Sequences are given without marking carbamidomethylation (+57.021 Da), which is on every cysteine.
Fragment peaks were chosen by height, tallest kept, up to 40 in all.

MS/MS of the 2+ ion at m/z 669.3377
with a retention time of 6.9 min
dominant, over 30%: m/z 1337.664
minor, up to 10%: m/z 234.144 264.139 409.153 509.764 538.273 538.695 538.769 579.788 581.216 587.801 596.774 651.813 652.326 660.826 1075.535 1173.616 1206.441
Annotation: y2 at 234.144 | y9^2 at 509.764 | y10^2 at 538.273 | y11^2 at 587.801 | precursor-NH3^2 at 660.826 | y10 at 1075.535 | precursor at 1337.664
Sequences that fit:
#1 YVGNNGKEEISK (confidence 0.90)
Modifications: none
Chemical formula: C57H92N16O21
Monoisotopic mass: 1336.6623 Da
Explained intensity: 86%
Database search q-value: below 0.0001
Organism: Saccharomyces cerevisiae
Residues whose order the peaks leave open: N4-I10, S11-K12

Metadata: Sample from Saccharomyces cerevisiae. Digestion enzyme: trypsin. Recorded on timsTOF Pro.